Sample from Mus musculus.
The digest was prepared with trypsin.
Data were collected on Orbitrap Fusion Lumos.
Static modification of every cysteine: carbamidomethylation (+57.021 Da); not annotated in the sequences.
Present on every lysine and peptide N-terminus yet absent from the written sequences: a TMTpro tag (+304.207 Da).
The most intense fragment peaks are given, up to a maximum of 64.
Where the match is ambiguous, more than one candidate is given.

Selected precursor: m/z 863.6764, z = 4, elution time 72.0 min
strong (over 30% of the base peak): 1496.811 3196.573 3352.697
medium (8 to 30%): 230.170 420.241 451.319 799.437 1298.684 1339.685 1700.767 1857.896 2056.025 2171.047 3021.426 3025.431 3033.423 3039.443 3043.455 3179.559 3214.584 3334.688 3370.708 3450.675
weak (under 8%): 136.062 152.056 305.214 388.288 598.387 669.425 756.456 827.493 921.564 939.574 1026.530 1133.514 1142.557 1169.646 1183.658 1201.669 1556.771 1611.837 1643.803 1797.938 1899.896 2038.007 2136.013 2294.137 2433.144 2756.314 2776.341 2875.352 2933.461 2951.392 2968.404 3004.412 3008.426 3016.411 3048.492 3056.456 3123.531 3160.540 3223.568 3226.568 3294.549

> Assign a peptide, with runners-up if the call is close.
DKS[Phospho]FDDEESVDGNRPSSAASAFK, 0.90; DKSFDDEES[Phospho]VDGNRPSSAASAFK, 0.10

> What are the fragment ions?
[(1496.81, "y12"), (451.32, "y1"), (2056.03, "y17"), (1298.68, "b6-H3PO4"), (1857.90, "b11-H3PO4"), (2171.05, "y18"), (420.24, "b1"), (598.39, "y2"), (1169.65, "y9"), (305.21, "whole tag"), (1797.94, "y15"), (921.56, "b3-H3PO4"), (1183.66, "b5-H3PO4"), (756.46, "y4"), (2433.14, "y20"), (2756.31, "b21-H3PO4"), (1643.80, "b9-H3PO4"), (1611.84, "y13"), (1133.51, "b14-NH3++"), (669.43, "y3"), (1556.77, "b8-H3PO4"), (2038.01, "y17-H2O"), (827.49, "y5")]

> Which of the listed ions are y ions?
y1, y2, y3, y4, y5, y9, y12, y13, y15, y17, y18 and y20.

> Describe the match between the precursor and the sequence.
Expected m/z 863.6763; deviation +0.1 ppm.